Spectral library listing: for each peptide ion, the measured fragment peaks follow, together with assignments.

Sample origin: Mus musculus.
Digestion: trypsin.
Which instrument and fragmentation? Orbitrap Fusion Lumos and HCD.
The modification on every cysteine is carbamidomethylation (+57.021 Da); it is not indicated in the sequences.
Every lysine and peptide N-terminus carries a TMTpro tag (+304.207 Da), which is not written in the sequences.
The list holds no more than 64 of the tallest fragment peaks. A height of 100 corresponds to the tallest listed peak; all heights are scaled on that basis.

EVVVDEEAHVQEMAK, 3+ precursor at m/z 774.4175
```
110.071 92.63 = H immonium
149.119 4.81
149.128 7.32
149.137 11.49
149.147 26.03
149.157 13.73
149.167 9.33
149.176 5.06
178.258 21.00
181.108 5.29 = int. AH-CO
209.103 7.49 = int. AH
209.140 8.41 = int. HV-CO
210.025 5.41
228.134 4.86 = int. VQ
230.170 26.56
232.176 5.25
237.134 8.42 = int. HV
245.077 6.52 = int. DE
305.215 15.03 = intact tag
308.172 5.05 = int. AHV
323.225 6.90
344.145 4.85 = int. VDE
347.183 4.83
365.193 5.30 = int. HVQ
366.235 6.98
374.119 6.76 = int. DEE
388.288 9.56
406.261 5.42 = a1
418.298 20.75
434.257 21.59 = b1
451.320 47.00 = y1
488.271 7.86
522.357 40.31 = y2
533.326 26.56 = b2
552.792 6.99
573.815 14.59 = y7++
609.336 6.37 = y8++
632.394 52.10 = b3
642.843 25.90
653.398 29.22 = y3
656.839 57.52 = b9++
659.403 5.22
692.378 5.30
706.375 22.08 = b10++
731.464 34.67 = b4
770.401 20.37 = b11++
782.441 28.78 = y4
834.925 17.02 = b12++
846.490 40.26 = b5
892.488 14.06 = y5-H2O
893.473 17.40 = y5-NH3
900.445 8.31 = b13++
909.500 5.49
910.500 45.21 = y5
975.532 21.02 = b6
1009.569 32.32 = y6
1076.580 6.78 = a7
1081.052 10.00
1083.056 14.03
1104.574 48.44 = b7
1146.624 7.99 = y7
1147.616 8.50 = a8
1175.611 100.00 = b8
1312.678 6.68 = b9
```
Est. probability: 0.99

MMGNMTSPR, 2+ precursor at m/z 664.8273
```
104.053 2.90 = M immonium
112.087 2.60 = R-NH3 immonium
140.081 2.53
158.092 2.50 = y1-NH3
158.964 2.73
175.119 5.86 = y1
178.259 17.69
212.139 3.26
230.170 14.61
232.177 4.14
236.154 2.68
249.988 5.18
255.145 23.70 = y2-NH3
270.109 6.92
272.172 12.09 = y2
305.215 10.32 = intact tag
323.225 7.00
342.178 4.58 = y3-NH3
359.204 4.66 = y3
388.287 2.98
406.298 3.20
408.259 4.61 = a1
436.255 12.70 = b1
451.320 10.09
499.295 4.33
522.358 13.65
529.060 7.03
533.829 4.72
567.297 6.18 = b2
591.294 3.53 = y5
616.367 2.93
621.426 3.66
624.320 3.31 = b3
642.817 2.63
649.819 3.76
688.307 4.91 = y6-NH3
738.361 14.92 = b4
762.357 7.17 = y7
869.401 8.66 = b5
869.947 2.47
893.399 12.49 = y8
907.514 3.56
970.446 6.80 = b6
1024.439 4.56
1057.482 5.16 = b7
1081.462 3.00
1099.480 10.92
1127.494 2.81
1128.494 4.50
1142.518 3.50
1151.475 2.80
1153.498 4.86
1154.497 10.07
1168.511 29.33
1168.666 2.47
1169.656 7.73
1170.519 21.27
1171.519 79.56
1172.367 2.36
1172.523 100.00
1172.671 2.44
1198.508 2.55
1199.519 4.57
1200.514 5.75
```
Est. probability: 0.99

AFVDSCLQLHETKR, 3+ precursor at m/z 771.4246
```
110.071 8.01 = H immonium
136.075 6.66
147.113 12.44
175.119 19.97 = y1
178.254 9.01
178.264 21.98
197.129 18.44
210.025 31.89
212.041 9.77
230.170 28.37
246.182 10.79
305.214 14.75 = intact tag
323.225 8.49
348.256 11.34 = a1
364.150 7.39
376.252 19.59 = b1
393.250 10.29
404.283 12.49
451.321 12.81
453.246 8.46
464.287 10.95
523.320 18.17 = b2
582.290 7.91
593.330 8.31
622.388 7.89 = b3
697.317 10.46
708.470 9.64 = y3
737.415 29.42 = b4
756.397 12.36
765.753 10.68 = parent-NH3+++
766.088 20.77 = parent-NH3+++ isotope
784.349 6.70
788.435 21.82 = y10++
824.449 7.67 = b5
837.520 9.94 = y4
870.435 20.00
895.481 6.35 = y12++
955.413 7.05
969.012 9.52 = y13++
969.519 18.18 = y13++ isotope
974.574 24.96 = y5
983.520 10.07
984.476 11.49 = b6
1005.033 7.10
1042.562 12.69
1068.064 9.09
1069.569 17.00
1076.570 11.41
1077.073 35.12
1078.076 46.50
1078.577 100.00
1087.651 12.11 = y6
1092.576 7.03
1215.711 10.10 = y7
1225.622 8.52 = b8
1381.768 6.25
1382.770 16.18
1387.777 8.89
1419.742 10.24
1420.745 11.33
1576.858 6.69
1690.881 6.83 = y11
1691.889 8.78 = y11 isotope
1999.029 8.55
```
Est. probability: 0.90

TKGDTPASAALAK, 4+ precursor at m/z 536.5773
```
110.071 4.62
149.045 10.39
157.134 7.48 = int. AL-CO
167.056 12.68
169.097 3.05 = int. PA
178.265 6.86
185.128 5.27 = int. AL
210.026 5.05
223.064 5.09
230.170 7.94
238.119 21.09 = int. PAS-H2O
239.095 5.78
256.129 4.04 = int. PAS
279.154 11.96
281.051 8.56
282.052 11.58
299.062 67.14
300.062 69.92
305.214 8.64 = intact tag
314.673 7.35
323.225 4.30
344.976 4.38
345.976 7.06
359.028 8.31
360.029 13.15
364.207 5.00
365.225 4.65
371.226 5.70
388.240 3.70
388.288 6.52
397.574 3.52
415.037 12.43
415.259 4.78
416.037 42.72
419.787 3.12 = b2++
420.240 4.71
444.258 8.62
450.261 6.87
451.320 68.80 = y1
473.942 4.14
504.109 14.58
505.810 38.11 = b4++
522.358 82.86 = y2
534.321 6.92
547.329 16.66 = b5-H2O++
555.835 5.63
556.334 100.00 = b5++
604.860 3.12 = b6++
609.369 3.68
613.391 3.65
626.383 4.62
635.442 20.64 = y3
640.379 27.42 = b7++
659.409 5.49
664.392 3.06
669.899 3.71
674.890 50.05 = b8-H2O++
683.895 29.05 = b8++
705.419 4.73
706.480 6.73 = y4
708.939 5.80
710.409 14.70 = b9-H2O++
719.414 34.45 = b9++
754.933 36.96 = b10++
```
Est. probability: 0.99